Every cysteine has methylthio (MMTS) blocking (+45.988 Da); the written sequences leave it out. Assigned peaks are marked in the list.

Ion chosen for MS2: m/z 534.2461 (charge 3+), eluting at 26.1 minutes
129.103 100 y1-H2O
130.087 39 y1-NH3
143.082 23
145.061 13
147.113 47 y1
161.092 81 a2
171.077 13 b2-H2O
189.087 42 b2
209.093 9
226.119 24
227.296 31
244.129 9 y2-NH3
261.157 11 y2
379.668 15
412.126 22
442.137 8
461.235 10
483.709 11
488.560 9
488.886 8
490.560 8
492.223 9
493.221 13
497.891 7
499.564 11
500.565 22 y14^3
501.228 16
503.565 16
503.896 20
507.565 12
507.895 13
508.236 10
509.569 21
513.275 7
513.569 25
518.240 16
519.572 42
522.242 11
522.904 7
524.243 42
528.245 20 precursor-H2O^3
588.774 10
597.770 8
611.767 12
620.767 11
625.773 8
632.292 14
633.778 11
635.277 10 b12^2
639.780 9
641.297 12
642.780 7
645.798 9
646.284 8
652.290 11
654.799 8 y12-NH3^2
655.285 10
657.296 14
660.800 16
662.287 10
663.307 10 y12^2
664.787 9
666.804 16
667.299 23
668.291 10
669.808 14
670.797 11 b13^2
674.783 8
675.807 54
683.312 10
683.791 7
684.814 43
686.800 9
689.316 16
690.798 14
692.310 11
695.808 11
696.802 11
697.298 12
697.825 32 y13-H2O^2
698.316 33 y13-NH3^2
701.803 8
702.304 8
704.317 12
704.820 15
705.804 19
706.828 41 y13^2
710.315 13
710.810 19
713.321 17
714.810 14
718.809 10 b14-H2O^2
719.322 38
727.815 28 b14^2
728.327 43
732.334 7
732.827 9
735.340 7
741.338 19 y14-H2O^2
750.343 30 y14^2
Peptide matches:
  TSSSSADRPQTLANK, carrying a calcium ion in place of two protons (+37.947 Da) at an undetermined site (40%)

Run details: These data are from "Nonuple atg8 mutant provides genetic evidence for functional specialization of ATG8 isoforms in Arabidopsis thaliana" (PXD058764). Sample from Arabidopsis thaliana. Sample conditions: strain: Col-0; material: seedlings, 7-day-old; extract: streptavidin pull-down of biotinylated proteins, on-bead trypsin digest. The digestion used trypsin. Acquired on Orbitrap Exploris 480 with HCD.